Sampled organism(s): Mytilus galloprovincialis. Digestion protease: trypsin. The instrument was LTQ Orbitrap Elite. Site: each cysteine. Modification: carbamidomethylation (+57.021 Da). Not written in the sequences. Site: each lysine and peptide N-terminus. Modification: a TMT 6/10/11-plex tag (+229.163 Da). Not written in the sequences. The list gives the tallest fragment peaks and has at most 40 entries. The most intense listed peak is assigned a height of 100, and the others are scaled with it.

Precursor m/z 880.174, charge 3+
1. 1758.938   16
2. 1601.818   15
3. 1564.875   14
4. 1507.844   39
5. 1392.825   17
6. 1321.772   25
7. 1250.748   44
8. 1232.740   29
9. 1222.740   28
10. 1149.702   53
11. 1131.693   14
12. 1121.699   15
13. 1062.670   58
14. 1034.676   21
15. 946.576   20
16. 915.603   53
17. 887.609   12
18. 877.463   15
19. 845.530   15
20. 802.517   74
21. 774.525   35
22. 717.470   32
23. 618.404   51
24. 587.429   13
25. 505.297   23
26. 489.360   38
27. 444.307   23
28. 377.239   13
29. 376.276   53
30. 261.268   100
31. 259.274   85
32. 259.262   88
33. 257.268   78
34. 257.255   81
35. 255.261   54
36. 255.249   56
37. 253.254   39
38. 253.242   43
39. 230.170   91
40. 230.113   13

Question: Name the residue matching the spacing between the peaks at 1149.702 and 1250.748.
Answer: The two peaks differ by 101.046; this matches threonine (T), residue mass 101.048.

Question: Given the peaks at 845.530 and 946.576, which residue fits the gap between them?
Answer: Observed 101.046, residue mass 101.048, matched to threonine (T).

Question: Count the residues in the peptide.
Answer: The peptide has 18 residues.

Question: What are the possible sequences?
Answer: KSQIFSTAADGQTQVEIK
Posterior probability: 0.99
Could also be: none in contention

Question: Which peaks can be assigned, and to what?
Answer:
230.113: int. QT
230.170: whole tag
376.276: y1
489.360: y2
587.429: b1
618.404: y3
717.470: y4
774.525: a3
802.517: b3
845.530: y5
887.609: a4
915.603: b4
946.576: y6
1034.676: a5
1062.670: b5
1131.693: b6-H2O
1149.702: b6
1232.740: b7-H2O
1250.748: b7
1392.825: b9
1507.844: b10
1564.875: b11

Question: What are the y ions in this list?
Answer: y1, y2, y3, y4, y5 and y6.

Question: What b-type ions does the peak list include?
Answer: b1, b3, b4, b5, b6, b7, b9, b10 and b11.

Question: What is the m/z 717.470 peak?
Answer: That's y4 at m/z 717.470, in other words the last 4 residues (VEIK), charge 1+.

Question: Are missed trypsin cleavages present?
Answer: Total missed: 1 (after K1).